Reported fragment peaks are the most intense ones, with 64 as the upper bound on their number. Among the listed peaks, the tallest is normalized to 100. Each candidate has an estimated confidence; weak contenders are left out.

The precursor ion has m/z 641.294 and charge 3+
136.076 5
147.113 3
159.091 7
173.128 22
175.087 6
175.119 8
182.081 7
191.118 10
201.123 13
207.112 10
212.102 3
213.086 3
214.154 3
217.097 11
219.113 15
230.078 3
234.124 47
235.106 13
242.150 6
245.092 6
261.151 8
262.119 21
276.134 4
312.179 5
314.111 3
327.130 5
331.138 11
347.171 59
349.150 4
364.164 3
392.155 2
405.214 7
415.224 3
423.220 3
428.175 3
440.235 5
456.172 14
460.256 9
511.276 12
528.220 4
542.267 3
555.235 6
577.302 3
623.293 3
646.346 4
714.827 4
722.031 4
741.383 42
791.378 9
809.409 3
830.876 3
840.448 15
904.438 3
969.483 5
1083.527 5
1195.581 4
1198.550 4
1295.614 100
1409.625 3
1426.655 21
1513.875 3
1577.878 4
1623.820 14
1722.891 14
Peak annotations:
175.119 y1+
207.112 int FS-CO
213.086 int PD
217.097 int FS-H2O
230.078 int DN
234.124 a2+
235.106 int FS
245.092 b2-NH3+
262.119 b2+
312.179 y2+
327.130 int PDN
331.138 b3-H2O+
349.150 b3+
440.235 y3+
456.172 int PDNE
511.276 y4+
542.267 y9++
555.235 int PDNEV
741.383 y6+
830.876 y14++
840.448 y7+
969.483 y8+
1083.527 y9+
1198.550 y10+
1295.614 y11+
1409.625 y12-NH3+
1426.655 y12+
ID: NFSFMPDNEVVMAQHR
Confidence: 99%
Modified residues: none
Calculated monoisotopic mass: 1920.8611 Da
Explained intensity: 58%
Bond coverage: 13 of 15
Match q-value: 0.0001
Order not fixed by the main ion series: N1-F2, V11-M12

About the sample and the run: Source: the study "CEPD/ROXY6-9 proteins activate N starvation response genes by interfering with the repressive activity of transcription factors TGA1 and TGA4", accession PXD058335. Organism of origin: Arabidopsis thaliana. Sample details: strain: Col-0; material: root; treatment: biotin 150 µM, 1 h; extract: streptavidin pull-down of biotinylated proteins. Protease: trypsin. Instrument | Q Exactive HF. Fragment peaks have been charge-reduced to 1+ wherever their charge could be determined.